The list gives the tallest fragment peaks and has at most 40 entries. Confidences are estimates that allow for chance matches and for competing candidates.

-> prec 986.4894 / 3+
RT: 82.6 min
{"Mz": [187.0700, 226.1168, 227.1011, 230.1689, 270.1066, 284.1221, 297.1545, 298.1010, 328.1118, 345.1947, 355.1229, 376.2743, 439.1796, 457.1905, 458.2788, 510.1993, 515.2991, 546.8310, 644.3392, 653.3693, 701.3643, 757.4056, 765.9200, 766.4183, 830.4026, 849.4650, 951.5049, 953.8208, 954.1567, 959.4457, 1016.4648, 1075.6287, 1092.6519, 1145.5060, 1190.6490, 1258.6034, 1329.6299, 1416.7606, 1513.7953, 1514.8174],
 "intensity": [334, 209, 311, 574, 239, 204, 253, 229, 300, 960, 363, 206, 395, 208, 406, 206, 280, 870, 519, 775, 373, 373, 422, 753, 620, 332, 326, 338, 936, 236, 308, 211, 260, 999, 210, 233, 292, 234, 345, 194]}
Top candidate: [TMT6plex]-DLGEGEEGELAPPEDLLGRPQALS[Phospho]R (99%)
Modifications: a TMT 6/10/11-plex tag on the N-terminus and phosphorylation on S24; Formula: C120[13C]4H203N33[15N]O47P; Backbone bonds with an ion: 11 of 24; Protein: Reticulophagy regulator 2 (RETREG2, Q8NC44); Precursor neutral mass: 2956.446 Da
What each peak is:
b1	345.1947
b2	458.2788
b3	515.2991
b4	644.3392
b5	701.3643
b6	830.4026
b7	959.4457
b8	1016.4648
b9	1145.5060
b10	1258.6034
b11	1329.6299
y6-H3PO4	653.3693
y10-H3PO4	1092.6519
y10-H3PO4++	546.8310
y14-H3PO4++	765.9200
parent-H3PO4+++	953.8208
int GE	187.0700
int PQ	226.1168
int PE	227.1011
int PQA	297.1545
int PPED	439.1796
cleaved tag	230.1689
y14-H3PO4++ 13C	766.4183
parent-H3PO4+++ 13C	954.1567

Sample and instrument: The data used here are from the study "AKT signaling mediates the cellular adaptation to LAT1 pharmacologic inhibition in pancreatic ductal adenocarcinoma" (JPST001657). Sample species: Homo sapiens. The digest was prepared with trypsin. Instrument for these spectra: Q Exactive.